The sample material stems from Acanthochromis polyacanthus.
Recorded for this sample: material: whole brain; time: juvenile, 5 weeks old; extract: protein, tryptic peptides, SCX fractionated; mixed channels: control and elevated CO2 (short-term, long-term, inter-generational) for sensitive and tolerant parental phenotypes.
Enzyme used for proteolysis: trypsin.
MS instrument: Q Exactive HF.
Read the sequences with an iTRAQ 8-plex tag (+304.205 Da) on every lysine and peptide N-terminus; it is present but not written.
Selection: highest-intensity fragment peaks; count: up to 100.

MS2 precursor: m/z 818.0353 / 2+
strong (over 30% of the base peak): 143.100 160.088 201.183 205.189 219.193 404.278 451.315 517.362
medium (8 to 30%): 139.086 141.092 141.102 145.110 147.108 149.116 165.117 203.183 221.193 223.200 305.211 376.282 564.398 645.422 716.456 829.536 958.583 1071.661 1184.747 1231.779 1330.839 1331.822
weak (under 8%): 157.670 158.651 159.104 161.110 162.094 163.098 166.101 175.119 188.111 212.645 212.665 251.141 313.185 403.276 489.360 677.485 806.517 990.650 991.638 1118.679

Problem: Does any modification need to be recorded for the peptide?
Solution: No, nothing to report.

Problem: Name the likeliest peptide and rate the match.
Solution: VLQALELLK
Chance of being right: 0.99
Other contenders: -

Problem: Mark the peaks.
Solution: y1 = 451.315 | y2 = 564.398 | y3 = 677.485 | y4 = 806.517 | y6 = 990.650 | y8 = 1231.779 | b1 = 404.278 | b2 = 517.362 | b3 = 645.422 | b4 = 716.456 | b5 = 829.536 | b6 = 958.583 | b7 = 1071.661 | b8 = 1184.747 | a1 = 376.282 | a2 = 489.360 | internal-LQA = 313.185 | tag ion = 305.211

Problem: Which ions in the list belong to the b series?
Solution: b1, b2, b3, b4, b5, b6, b7 and b8.

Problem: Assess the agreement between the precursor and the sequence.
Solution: Error in ppm: -1.9 (calculated m/z 818.0369).

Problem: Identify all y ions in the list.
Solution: y1, y2, y3, y4, y6 and y8.

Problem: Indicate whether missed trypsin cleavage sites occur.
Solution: No, none.